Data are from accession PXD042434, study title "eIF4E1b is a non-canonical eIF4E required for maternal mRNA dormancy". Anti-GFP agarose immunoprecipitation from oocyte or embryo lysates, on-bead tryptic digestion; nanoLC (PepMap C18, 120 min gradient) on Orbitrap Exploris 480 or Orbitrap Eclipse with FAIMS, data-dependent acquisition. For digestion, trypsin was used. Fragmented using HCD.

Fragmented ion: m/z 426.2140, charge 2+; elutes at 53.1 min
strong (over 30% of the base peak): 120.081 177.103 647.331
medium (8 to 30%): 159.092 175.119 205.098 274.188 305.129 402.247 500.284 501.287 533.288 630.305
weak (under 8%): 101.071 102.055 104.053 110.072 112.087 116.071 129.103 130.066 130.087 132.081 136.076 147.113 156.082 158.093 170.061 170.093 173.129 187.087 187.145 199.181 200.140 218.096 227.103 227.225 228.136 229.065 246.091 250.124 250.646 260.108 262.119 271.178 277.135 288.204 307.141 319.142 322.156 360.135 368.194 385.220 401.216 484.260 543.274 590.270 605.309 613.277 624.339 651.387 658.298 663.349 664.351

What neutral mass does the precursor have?
A neutral mass of 850.413 Da follows from (m/z − 1.00728) × 2.

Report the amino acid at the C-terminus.
R, arginine.

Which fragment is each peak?
175.119 y1 +R
288.204 y2 +L
402.247 y3 +N
533.288 y4 +M
647.331 y5 +N
205.098 b2 +GF
319.142 b3 +N
158.093 y1-17
271.178 y2-17
385.220 y3-17
630.305 y5-17
187.087 b2-18
177.103 a2
200.140 int(NL-28)
218.096 int(NM-28)
228.136 int(NL)
246.091 int(NM)
262.119 int(FN)
360.135 int(NMN)
104.053 imm M
112.087 imm R-17
120.081 imm F

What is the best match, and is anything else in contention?
GFNMNLR
Confidence: 0.98

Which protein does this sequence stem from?
Zona pellucida sperm-binding protein 3 (zp3, Q9PWC7), residues 33 to 39 (other genes whose proteins hold it: 2).